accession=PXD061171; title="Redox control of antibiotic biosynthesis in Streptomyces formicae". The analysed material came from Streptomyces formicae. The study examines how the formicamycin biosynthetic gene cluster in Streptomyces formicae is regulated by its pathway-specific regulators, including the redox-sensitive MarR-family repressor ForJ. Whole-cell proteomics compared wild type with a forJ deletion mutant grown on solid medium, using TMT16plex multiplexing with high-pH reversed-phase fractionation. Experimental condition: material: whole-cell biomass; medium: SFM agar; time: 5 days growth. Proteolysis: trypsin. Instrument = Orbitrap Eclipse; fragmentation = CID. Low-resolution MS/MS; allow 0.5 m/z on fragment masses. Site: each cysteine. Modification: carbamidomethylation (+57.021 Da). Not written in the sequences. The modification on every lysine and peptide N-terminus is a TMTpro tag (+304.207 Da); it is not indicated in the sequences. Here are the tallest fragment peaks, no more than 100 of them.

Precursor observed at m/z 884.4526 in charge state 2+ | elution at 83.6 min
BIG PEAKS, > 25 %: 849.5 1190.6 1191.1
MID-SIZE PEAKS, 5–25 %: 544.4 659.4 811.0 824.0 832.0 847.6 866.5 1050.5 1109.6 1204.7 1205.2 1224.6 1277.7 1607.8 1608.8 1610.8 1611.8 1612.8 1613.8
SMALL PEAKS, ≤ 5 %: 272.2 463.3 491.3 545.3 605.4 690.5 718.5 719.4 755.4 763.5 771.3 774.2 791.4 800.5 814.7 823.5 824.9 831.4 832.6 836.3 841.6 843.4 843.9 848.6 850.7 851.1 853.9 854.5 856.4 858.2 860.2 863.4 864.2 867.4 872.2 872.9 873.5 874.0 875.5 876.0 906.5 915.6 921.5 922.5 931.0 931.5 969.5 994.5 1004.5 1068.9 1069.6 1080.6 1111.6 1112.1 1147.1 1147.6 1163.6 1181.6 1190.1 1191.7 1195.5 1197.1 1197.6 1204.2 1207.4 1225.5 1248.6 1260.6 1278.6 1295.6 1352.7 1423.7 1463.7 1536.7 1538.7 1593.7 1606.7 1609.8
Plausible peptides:
1. WNIEFDDAGAIGR (99%)
Mods: only the fixed ones
Calculated monoisotopic mass: 1766.8912 Da
Explained intensity: 26%
Bonds covered: 9 of 12
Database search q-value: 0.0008
Protein match: Glycine--tRNA ligase (glyQS, A0ABY3WQY6)
Protein's organism: Streptomyces formicae
Peptide ends: one end was not made by the enzyme
Residues whose order the peaks leave open: A8-A10, G12-R13
Interpreted peaks:
| m/z | ion |
|---|---|
| 544.4 | y(6) |
| 659.4 | y(7) +D |
| 921.5 | y(9) +FD |
| 1050.5 | y(10) +E |
| 1163.6 | y(11) +I |
| 1277.7 | y(12) +N |
| 491.3 | b(1) +W |
| 605.4 | b(2) +N |
| 718.5 | b(3) +I |
| 847.6 | b(4) +E |
| 994.5 | b(5) +F |
| 1109.6 | b(6) +D |
| 1224.6 | b(7) +D |
| 1423.7 | b(10) +AGA |
| 1536.7 | b(11) +I |
| 463.3 | a(1) |
| 875.5 | precursor-H2O 2+ |
| 545.3 | y(6) M+1 |
| 719.4 | b(3) M+1 |
| 848.6 | b(4) M+1 |
| 922.5 | y(9) M+1 |
| 1225.5 | b(7) M+1 |